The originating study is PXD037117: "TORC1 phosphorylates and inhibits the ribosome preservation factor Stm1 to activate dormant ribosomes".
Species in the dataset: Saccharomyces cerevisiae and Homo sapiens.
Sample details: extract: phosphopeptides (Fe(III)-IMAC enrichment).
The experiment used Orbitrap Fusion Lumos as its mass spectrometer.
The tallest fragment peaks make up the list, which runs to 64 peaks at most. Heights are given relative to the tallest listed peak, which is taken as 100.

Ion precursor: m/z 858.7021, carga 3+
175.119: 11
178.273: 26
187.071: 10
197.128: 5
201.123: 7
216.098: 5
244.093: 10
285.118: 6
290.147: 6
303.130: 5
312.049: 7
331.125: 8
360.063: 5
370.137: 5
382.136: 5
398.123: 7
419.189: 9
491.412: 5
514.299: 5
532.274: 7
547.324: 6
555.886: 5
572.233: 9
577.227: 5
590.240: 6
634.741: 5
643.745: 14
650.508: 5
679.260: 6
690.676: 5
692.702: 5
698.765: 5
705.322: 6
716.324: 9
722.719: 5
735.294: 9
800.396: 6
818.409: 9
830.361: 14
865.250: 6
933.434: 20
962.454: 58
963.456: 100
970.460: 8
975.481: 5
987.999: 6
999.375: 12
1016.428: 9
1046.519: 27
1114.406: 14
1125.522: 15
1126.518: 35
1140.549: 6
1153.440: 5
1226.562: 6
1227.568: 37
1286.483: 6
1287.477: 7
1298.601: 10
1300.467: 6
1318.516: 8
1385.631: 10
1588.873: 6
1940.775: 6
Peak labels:
175.12: y1
216.10: internal AGS
244.09: internal DAG
290.15: y2
419.19: y3
532.27: y4
705.32: b7
716.32: y6-H3PO4
800.40: b8-H2O
818.41: b8
830.36: y7-H3PO4
933.43: b9
1016.43: y9-H3PO4
1046.52: b10
1114.41: y9
1300.47: y11
Sequence: KMTEAGSLDLIDDAGENS[Phospho]DLEDR, 99%
Mods: phosphorylation on S18
Molecular formula: C100H165N28O47PS
Share of listed intensity explained: 23%
Backbone bonds with an ion: 10 of 22
Measured neutral mass: 2573.084 Da
Stretches of unproven order: K1-S7, I11-D12, D13-A14, G15-D19